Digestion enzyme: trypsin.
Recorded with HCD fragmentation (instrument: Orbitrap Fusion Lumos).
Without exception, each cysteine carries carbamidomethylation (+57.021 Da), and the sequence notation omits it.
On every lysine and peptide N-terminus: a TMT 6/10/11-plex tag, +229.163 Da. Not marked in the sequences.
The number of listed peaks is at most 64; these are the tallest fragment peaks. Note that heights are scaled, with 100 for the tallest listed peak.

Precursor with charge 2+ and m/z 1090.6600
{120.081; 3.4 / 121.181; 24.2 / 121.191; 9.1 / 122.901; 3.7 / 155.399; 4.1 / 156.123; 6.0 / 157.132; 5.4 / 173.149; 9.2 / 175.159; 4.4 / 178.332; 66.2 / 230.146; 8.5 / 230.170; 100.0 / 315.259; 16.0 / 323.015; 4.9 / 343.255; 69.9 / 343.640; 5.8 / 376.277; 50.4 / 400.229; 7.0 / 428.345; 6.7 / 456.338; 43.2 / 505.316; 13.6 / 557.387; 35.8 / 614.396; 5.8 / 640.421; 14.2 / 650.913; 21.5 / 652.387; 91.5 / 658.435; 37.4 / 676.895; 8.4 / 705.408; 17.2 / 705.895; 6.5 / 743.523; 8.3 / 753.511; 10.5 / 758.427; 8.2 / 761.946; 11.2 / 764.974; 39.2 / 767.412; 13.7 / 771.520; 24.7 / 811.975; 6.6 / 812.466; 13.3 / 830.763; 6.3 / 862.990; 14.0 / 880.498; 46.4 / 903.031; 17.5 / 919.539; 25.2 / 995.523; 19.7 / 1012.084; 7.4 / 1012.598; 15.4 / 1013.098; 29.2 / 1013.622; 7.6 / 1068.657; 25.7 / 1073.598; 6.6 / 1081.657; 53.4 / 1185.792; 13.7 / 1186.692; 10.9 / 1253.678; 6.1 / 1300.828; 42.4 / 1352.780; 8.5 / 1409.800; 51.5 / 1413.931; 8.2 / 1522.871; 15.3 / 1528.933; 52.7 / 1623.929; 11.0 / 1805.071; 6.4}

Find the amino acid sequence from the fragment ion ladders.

Neutral precursor mass: 2179.305 Da, from m/z 1090.6600 at charge 2+.

y series, C-terminal residue first, counted from water plus a proton (19.018):
y1 376.277: +357.259 = K(+229.16)
y2 505.316: +129.039 = E
y3 652.387: +147.071 = F
y4 767.412: +115.025 = D
y5 880.498: +113.086 = L/I
y6 995.523: +115.025 = D
y7 1352.780: +357.257 = K(+229.16)
y8 1409.800: +57.020 = G
y9 1522.871: +113.071 = L/I
y10 1623.929: +101.058 = T
Gap from the last y ion to MH+: 556.38 = a gap of unknown composition

From the N-terminus, the b series, with one proton (1.007) as its origin:
b1 343.255: +342.248 = L/I with the terminal +229.16
b2 456.338: +113.083 = L/I
b3 557.387: +101.049 = T
b4 658.435: +101.048 = T
b5 771.520: +113.085 = L/I
b7 1185.792: +414.272 = a gap that could be G + K(+229.16)
b8 1300.828: +115.036 = D
b9 1413.931: +113.103 = L/I
b? 1805.071: +391.140 = a gap of unknown composition
Last b ion to whole peptide (MH+, less water): 357.23 = K(+229.16)

LLTTIGKDLDFEK matches; calculated mass 2179.307 Da. The masses do not tell L from I, so that choice is not read from the ladders.

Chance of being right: 0.99
Interpreted peaks: 120.081 imm F, 230.170 cleaved tag, 315.259 a1, 343.255 b1, 376.277 y1, 428.345 a2, 456.338 b2, 505.316 y2, 557.387 b3, 640.421 b4-18, 650.913 b8^2, 652.387 y3, 658.435 b4, 676.895 y7^2, 705.408 y8^2, 743.523 a5, 753.511 b5-18, 761.946 y9^2, 764.974 b10^2, 767.412 y4, 771.520 b5, 812.466 y10^2, 862.990 y11^2, 880.498 y5, 903.031 b12^2, 919.539 y12^2, 995.523 y6, 1081.657 p-18^2, 1185.792 b7, 1300.828 b8, 1352.780 y7, 1409.800 y8, 1413.931 b9, 1522.871 y9, 1528.933 b10, 1623.929 y10, 1805.071 b12